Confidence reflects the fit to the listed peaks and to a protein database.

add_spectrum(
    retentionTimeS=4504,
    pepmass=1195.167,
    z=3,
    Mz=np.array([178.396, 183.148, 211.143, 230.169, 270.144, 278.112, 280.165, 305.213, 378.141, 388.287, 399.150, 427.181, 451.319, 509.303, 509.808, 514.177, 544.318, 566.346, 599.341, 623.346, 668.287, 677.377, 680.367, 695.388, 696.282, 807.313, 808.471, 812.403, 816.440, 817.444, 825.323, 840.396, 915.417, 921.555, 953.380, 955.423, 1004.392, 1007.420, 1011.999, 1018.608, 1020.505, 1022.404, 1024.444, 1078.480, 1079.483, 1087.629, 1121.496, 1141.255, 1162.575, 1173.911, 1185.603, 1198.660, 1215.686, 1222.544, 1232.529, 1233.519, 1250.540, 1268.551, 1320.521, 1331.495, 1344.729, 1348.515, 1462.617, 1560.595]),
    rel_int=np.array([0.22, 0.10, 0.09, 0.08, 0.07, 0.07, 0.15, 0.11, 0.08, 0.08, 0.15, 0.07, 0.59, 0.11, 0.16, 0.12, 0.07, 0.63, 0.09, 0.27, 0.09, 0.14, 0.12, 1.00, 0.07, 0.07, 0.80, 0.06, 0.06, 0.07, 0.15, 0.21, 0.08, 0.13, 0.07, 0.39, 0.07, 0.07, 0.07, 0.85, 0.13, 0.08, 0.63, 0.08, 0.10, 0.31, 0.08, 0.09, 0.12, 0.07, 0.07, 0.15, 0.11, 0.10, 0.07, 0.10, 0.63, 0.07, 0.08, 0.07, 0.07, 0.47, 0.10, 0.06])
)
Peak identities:
ion	m/z
y3	695.388
y6	1018.608
y4	808.471
b7-H3PO4	1024.444
b9-H3PO4	1250.540
y2	566.346
y1	451.319
b9	1348.515
b6	955.423
y7-H3PO4	1087.629
b3	623.346
b5	840.396
y6^2+	509.808
int EPDG	399.150
y3-H2O	677.377
y5	921.555
b4	680.367
int PDGED	514.177
b2	509.303
intact tag	305.213
y8-H3PO4	1215.686
int PL-CO	183.148
b11-H3PO4	1462.617
int PL	211.143
int S[+79.9663]PL	378.141
b8-H3PO4	1121.496
a9	1320.521
y9-H3PO4	1344.729
b9-NH3	1331.495
y7-H3PO4^2+	544.318
y7	1185.603
a5	812.403
b11	1560.595
Proposed peptide: [+304.2071]-GFNGC[+57.0215]DS[+79.9663]PEPDGEDS[+79.9663]LEQS[+79.9663]PLLEDK[+304.2071]
ID confidence: 0.98
Formula: C129[13C]14H224N31[15N]4O63P3S
Bonds covered: 14 of 24
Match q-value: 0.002
Protein match: Myocyte-specific enhancer factor 2D (MEF2D, Q14814)
Position in protein: 92-116
Organism: Homo sapiens
Measured neutral mass: 3582.479 Da
Order not fixed by the main ion series: G1-F2, S7-E9, P10-D11, G12-Q18

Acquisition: Source organism: Homo sapiens. The study examines the dependency of acute leukemia cells on noncanonical PI3Kγ signaling, including PAK1 as a substrate, and the effects of the PI3Kγ inhibitor eganelisib. These runs are two injections of one TMTpro-18plex multiplexed phosphopeptide-enriched sample, so the conditions are mixed within each run. The sample: extract: phosphopeptide enrichment (Fe-NTA). The protease used was trypsin. The fragmentation method was HCD, and the measurements were made on Orbitrap Fusion Lumos.